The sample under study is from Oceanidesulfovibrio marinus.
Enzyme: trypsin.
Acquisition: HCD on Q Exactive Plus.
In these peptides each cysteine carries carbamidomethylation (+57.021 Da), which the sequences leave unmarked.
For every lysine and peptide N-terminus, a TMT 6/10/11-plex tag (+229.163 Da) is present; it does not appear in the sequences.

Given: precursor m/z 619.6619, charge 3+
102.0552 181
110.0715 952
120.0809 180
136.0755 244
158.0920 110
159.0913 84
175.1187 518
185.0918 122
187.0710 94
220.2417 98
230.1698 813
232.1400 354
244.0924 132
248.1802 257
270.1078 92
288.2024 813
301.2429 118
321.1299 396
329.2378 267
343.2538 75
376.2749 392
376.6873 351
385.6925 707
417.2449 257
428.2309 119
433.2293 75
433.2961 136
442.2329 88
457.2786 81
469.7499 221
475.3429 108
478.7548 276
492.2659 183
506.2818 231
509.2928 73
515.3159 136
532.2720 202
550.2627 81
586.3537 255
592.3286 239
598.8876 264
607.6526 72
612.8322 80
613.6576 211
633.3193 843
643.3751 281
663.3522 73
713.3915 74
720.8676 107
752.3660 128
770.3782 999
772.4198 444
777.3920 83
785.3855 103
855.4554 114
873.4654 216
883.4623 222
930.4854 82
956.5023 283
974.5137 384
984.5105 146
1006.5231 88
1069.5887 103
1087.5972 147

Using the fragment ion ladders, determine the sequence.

Precursor (3+) at m/z 619.6619: neutral mass 1855.964 Da.

y series, reading in from the C-terminus, initial value water plus a proton (19.018):
y1 175.1187: +156.1009 = R
y2 288.2024: +113.0837 = L/I
y3 417.2449: +129.0425 = E
y4 532.2720: +115.0271 = D
y5 633.3193: +101.0473 = T
y6 770.3782: +137.0589 = H
y7 883.4623: +113.0841 = L/I
y8 984.5105: +101.0482 = T
What is left from the last y ion to MH+: 872.46 = residues left unassigned

We read the b series from the N-terminus, starting from a proton (1.007):
b1 329.2378: +328.2305 = V with the terminal +229.16
b2 515.3159: +186.0781 = W
b3 586.3537: +71.0378 = A
b4 643.3751: +57.0214 = G
b5 772.4198: +129.0447 = E
b6 873.4654: +101.0456 = T
b7 974.5137: +101.0483 = T
b8 1087.5972: +113.0835 = L/I

The match is VWAGETTIHTDEIR (calculated mass 1855.963 Da). The mass differences alone cannot distinguish L from I.

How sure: 0.99
Peak assignments: 102.0552 [imm. E]; 110.0715 [imm. H]; 158.0920 [y1-NH3]; 159.0913 [imm. W]; 175.1187 [y1]; 187.0710 [internal GE]; 230.1698 [tag ion]; 288.2024 [y2]; 301.2429 [a1]; 329.2378 [b1]; 376.6873 [y6-H2O++]; 385.6925 [y6++]; 417.2449 [y3]; 433.2293 [y7-H2O++]; 442.2329 [y7++]; 515.3159 [b2]; 532.2720 [y4]; 586.3537 [b3]; 612.8322 [b9++]; 613.6576 [precursor-H2O+++]; 633.3193 [y5]; 643.3751 [b4]; 663.3522 [b10++]; 720.8676 [b11++]; 752.3660 [y6-H2O]; 770.3782 [y6]; 772.4198 [b5]; 785.3855 [b12++]; 855.4554 [b6-H2O]; 873.4654 [b6]; 883.4623 [y7]; 956.5023 [b7-H2O]; 974.5137 [b7]; 984.5105 [y8]; 1069.5887 [b8-H2O]; 1087.5972 [b8]